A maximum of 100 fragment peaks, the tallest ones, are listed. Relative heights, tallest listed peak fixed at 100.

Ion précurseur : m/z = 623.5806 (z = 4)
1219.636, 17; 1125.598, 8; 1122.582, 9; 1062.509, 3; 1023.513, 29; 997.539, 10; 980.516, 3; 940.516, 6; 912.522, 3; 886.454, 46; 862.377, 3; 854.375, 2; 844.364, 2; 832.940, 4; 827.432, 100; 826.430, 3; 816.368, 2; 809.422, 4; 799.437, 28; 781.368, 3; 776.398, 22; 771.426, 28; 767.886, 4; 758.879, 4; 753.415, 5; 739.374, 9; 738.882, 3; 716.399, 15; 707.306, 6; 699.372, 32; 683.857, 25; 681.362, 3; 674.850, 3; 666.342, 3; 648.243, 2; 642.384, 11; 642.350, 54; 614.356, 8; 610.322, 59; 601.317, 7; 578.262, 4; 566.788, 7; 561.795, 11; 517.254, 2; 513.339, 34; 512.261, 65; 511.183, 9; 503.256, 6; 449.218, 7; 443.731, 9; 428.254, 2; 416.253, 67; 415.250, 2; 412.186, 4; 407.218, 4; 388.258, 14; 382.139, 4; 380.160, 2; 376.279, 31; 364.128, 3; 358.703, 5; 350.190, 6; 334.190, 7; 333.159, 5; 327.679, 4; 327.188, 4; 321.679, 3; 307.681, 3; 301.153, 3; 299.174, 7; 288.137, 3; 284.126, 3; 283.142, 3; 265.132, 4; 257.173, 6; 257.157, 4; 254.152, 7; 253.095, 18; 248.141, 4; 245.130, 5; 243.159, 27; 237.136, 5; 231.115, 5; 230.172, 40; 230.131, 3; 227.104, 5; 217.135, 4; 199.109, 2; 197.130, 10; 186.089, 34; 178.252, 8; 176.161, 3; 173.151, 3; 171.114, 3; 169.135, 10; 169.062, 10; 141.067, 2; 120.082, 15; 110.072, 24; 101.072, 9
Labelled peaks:
Imm-Q: 101.072
Imm-H: 110.072
Imm-F: 120.082
int PV-CO: 169.135
int IG: 171.114
int GQ: 186.089
int PV: 197.130
int PE-CO: 199.109
int FP-CO: 217.135
int PE: 227.104
intact tag: 230.172
int VH: 237.136
int FP: 245.130
int HD: 253.095
y(2)(2+): 257.173
int PEG: 284.126
int GQI: 299.174
int GQF: 333.159
int PVH: 334.190
int HDE-H2O: 364.128
y(1): 376.279
int HDE: 382.139
a(1): 388.258
y(8)(3+): 407.218
int PEGQ: 412.186
b(1): 416.253
y(5)(2+): 443.731
int PVHD: 449.218
y(6)-H2O(2+): 503.256
int HDEE: 511.183
y(6)(2+): 512.261
y(2): 513.339
y(7)(2+): 561.795
int PVHDE: 578.262
y(8)-H2O(2+): 601.317
y(8)(2+): 610.322
a(3): 614.356
b(3): 642.350
y(3): 642.384
y(9)-H2O(2+): 674.850
b(4)-H2O: 681.362
y(9)(2+): 683.857
b(4): 699.372
int PVHDEE: 707.306
y(10)-H2O(2+): 738.882
y(10)-NH3(2+): 739.374
y(4)-H2O: 753.415
y(11)-NH3(2+): 767.886
y(4): 771.426
y(11)(2+): 776.398
a(5): 799.437
b(5)-H2O: 809.422
b(5): 827.432
y(12)(2+): 832.940
y(5): 886.454
a(6): 912.522
b(6): 940.516
b(7)-NH3: 980.516
b(7): 997.539
y(6): 1023.513
y(7): 1122.582
b(8): 1125.598
y(8): 1219.636
Match: [+229.1629]-WPEGQIGQFPVHDEEHK[+229.1629]
Reliability: high
Formula: C108[13C]8H169N27[15N]2O32; Monoisotopic mass: 2490.2698 Da; Share of listed intensity explained: 86%; Bonds covered: 15 of 16; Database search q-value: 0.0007; Source protein: Uroporphyrinogen decarboxylase (URO-D) domain-containing protein (Dhaf_4610, B8FXL0); Species: Desulfitobacterium hafniense; Residues the ladder does not order: P2-E3

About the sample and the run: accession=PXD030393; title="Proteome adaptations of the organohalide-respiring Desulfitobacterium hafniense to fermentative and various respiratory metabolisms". Sample species: Desulfitobacterium hafniense DCB-2. Protease for the digest: trypsin. These are HCD spectra acquired on Orbitrap Fusion Lumos.